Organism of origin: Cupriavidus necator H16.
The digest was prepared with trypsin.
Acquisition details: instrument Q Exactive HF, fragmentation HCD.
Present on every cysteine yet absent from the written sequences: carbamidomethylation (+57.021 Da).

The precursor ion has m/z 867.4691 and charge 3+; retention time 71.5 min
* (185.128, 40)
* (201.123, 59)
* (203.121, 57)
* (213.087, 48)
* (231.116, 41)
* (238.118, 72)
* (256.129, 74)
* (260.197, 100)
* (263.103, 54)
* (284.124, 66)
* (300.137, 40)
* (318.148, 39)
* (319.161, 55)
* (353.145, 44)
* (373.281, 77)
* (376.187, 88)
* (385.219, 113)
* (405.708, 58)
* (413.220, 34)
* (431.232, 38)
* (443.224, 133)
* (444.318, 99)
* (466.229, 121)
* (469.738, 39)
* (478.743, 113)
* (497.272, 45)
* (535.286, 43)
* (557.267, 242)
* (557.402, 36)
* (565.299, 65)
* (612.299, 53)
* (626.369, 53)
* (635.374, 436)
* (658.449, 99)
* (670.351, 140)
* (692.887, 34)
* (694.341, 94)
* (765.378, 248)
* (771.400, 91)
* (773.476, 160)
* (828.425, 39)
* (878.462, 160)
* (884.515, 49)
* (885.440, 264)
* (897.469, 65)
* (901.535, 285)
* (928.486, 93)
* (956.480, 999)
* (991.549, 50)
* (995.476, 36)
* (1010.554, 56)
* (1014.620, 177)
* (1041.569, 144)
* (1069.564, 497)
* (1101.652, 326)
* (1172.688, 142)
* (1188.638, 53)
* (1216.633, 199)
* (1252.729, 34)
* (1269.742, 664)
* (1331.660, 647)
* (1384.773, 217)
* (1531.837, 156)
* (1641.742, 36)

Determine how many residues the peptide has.
25 residues long.

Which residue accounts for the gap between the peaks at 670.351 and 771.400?
They sit 101.049 apart, and that matches threonine (T) (residue mass 101.048).

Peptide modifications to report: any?
The answer is yes: deamidation on N5.

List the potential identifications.
RIDGN(deam)LTGGAIFDPASLQDTLALLK
ID confidence: 98%
Lower-ranked matches: none close

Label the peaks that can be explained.
185.128 [AI internal], 201.123 [SL internal], 213.087 [DP internal], 238.118 [PAS-H2O internal], 256.129 [PAS internal], 260.197 [y2], 263.103 [FD internal], 284.124 [DPA internal], 373.281 [y3], 376.187 [IFD internal], 385.219 [b3], 405.708 [b8-H2O++], 443.224 [b9++], 444.318 [y4], 469.738 [b10-H2O++], 478.743 [b10++], 497.272 [PASLQ internal], 535.286 [b11++], 557.267 [b5], 557.402 [y5], 612.299 [PASLQD internal], 626.369 [y12-H2O++], 635.374 [y12++], 658.449 [y6], 670.351 [b6], 692.887 [y13++], 771.400 [b7], 773.476 [y7], 828.425 [b8], 884.515 [y8-NH3], 885.440 [b9], 901.535 [y8], 928.486 [a10], 956.480 [b10], 1014.620 [y9], 1041.569 [a11], 1069.564 [b11], 1101.652 [y10], 1172.688 [y11], 1188.638 [a12], 1216.633 [b12], 1269.742 [y12], 1331.660 [b13], 1384.773 [y13], 1531.837 [y14]

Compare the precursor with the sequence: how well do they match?
From the calculated m/z, 867.4692, an error of -0.1 ppm follows.

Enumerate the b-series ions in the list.
b3, b5, b6, b7, b8, b9, b10, b11, b12 and b13.

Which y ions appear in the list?
y2, y3, y4, y5, y6, y7, y8, y9, y10, y11, y12, y13 and y14.